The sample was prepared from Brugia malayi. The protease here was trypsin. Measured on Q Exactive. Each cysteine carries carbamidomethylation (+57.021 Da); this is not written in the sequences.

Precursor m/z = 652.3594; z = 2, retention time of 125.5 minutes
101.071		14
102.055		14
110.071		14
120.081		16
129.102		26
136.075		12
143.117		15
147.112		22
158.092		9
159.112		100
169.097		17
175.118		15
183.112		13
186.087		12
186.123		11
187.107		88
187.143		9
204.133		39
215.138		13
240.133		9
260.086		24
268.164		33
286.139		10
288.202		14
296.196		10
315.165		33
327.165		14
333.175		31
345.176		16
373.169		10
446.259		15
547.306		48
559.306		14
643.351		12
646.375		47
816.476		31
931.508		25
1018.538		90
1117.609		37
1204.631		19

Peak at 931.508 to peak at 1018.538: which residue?
Observed difference: 87.030. Matching residue: serine (S). Residue mass: 87.032.

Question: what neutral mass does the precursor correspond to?
From (m/z − 1.00728) × 2 we get 1302.704 Da.

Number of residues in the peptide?
13 residues in total.

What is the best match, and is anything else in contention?
VSVSDGIVTIEGK
Posterior probability: 99%

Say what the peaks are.
159.11 a2, 1018.54 y10, 187.11 b2, 547.31 y5, 646.38 y6, 204.13 y2, 1117.61 y11, 315.17 y3-H2O, 268.16 b3-H2O, 333.18 y3, 816.48 y8, 129.10 y1-H2O, 931.51 y9, 260.09 int SDG, 147.11 y1, 1204.63 y12, 169.10 b2-H2O, 446.26 y4, 559.31 y11++, 102.06 imm. E, 215.14 int TI, 643.35 precursor-H2O++, 186.12 y2-H2O, 373.17 int SDGI, 286.14 int DGI, 187.14 int TI-CO

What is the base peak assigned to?
m/z 159.112, ion a2, the first 2 residues (VS), charge 1+, minus CO.